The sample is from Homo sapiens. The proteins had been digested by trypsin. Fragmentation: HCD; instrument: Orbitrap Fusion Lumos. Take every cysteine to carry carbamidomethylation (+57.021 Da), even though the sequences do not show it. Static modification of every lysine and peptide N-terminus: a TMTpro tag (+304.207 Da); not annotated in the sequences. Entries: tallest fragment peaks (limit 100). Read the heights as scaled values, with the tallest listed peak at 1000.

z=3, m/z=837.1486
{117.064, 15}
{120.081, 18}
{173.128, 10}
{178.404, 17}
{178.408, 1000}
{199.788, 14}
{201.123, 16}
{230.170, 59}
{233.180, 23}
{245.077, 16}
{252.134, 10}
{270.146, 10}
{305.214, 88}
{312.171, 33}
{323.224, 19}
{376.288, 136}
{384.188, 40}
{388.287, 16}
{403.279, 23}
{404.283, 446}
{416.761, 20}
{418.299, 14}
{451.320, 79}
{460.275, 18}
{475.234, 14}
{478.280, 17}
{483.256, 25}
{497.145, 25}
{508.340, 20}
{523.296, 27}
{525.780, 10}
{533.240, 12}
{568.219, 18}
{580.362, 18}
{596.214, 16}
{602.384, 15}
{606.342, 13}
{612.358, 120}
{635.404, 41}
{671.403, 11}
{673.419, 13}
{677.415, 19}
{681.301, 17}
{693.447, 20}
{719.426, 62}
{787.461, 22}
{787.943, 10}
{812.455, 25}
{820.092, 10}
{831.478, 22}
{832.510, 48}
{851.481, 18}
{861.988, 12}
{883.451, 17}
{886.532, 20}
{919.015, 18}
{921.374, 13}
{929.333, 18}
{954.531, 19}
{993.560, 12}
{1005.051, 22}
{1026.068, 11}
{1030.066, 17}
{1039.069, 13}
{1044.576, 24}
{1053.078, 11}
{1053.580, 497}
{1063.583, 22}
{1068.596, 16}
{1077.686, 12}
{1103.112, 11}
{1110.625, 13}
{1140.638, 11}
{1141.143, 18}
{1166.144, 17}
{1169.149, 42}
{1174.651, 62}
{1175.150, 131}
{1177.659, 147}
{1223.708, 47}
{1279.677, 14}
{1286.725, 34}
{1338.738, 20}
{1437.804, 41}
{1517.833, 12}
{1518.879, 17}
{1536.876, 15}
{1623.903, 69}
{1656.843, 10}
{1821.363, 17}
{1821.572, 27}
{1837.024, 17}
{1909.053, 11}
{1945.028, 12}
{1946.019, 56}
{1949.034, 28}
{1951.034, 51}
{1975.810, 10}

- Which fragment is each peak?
  451.320 → y1 +K
580.362 → y2 +E
693.447 → y3 +L
1110.625 → y6 +TCR
1223.708 → y7 +L
612.358 → y7 2+
1338.738 → y8 +D
1437.804 → y9 +V
1536.876 → y10 +V
1623.903 → y11 +S
812.455 → y11 2+
861.988 → y12 2+ +V
1837.024 → y13 +N
919.015 → y13 2+
954.531 → y14 2+ +A
1005.051 → y15 2+ +T
1053.580 → y16 2+ +P
404.283 → b1 +V
602.384 → b3 +PT
673.419 → b4 +A
787.461 → b5 +N
886.532 → b6 +V
1286.725 → b10
1030.066 → b16 2+
416.761 → y4-NH3 2+
1044.576 → y16-H2O 2+
376.288 → a1
831.478 → precursor-NH3 3+
252.134 → internal PTA-H2O
270.146 → internal PTA
384.188 → internal PTAN
483.256 → internal PTANV
305.214 → cleaved tag

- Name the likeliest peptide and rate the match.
  1) VPTANVSVVDLTCRLEK, probability 99%